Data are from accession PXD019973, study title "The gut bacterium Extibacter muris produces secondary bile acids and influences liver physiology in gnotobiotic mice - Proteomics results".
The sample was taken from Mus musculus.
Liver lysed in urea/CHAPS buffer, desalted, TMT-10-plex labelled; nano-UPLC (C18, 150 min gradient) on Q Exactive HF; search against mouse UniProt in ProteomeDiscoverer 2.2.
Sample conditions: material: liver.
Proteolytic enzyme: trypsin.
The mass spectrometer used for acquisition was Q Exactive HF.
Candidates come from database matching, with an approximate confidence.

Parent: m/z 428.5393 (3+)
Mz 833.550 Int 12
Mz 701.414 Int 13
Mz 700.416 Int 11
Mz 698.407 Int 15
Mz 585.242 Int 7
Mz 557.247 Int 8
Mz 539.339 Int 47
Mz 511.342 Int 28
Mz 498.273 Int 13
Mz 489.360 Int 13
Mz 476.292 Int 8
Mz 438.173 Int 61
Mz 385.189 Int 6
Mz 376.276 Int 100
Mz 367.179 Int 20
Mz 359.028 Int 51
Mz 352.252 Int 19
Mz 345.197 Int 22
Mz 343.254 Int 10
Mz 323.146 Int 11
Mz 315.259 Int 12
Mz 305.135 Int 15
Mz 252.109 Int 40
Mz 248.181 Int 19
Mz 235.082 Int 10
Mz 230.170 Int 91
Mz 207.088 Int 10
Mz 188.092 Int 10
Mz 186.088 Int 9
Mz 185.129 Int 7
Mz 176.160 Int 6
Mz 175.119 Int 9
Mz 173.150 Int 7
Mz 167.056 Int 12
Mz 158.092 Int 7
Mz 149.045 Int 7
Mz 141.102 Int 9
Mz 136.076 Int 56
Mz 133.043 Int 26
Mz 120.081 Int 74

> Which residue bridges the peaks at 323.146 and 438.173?
The separation is 115.027, consistent with aspartate (D) at residue mass 115.027.

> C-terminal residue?
The residue is lysine (K).

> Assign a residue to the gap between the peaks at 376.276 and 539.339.
The peaks are 163.063 apart, matching tyrosine (Y) with residue mass 163.063.

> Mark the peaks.
376.276 y1+ +K[TMT6plex] | 539.339 y2+ +Y | 252.109 b2+ +HN | 323.146 b3+ +A | 438.173 b4+ +D | 585.242 b5+ +F | 235.082 b2-NH3+ | 305.135 b3-H2O+ | 557.247 a5+ | 158.092 int NA-CO | 186.088 int NA | 120.081 imm F | 133.043 imm C(cam) | 136.076 imm Y | 230.170 tag ion

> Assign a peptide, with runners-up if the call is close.
HNADFC[Carbamidomethyl]YK[TMT6plex]
Match confidence: 99%
Also possible: none

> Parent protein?
Sorbitol dehydrogenase (Sord, Q64442), residues 135 to 142.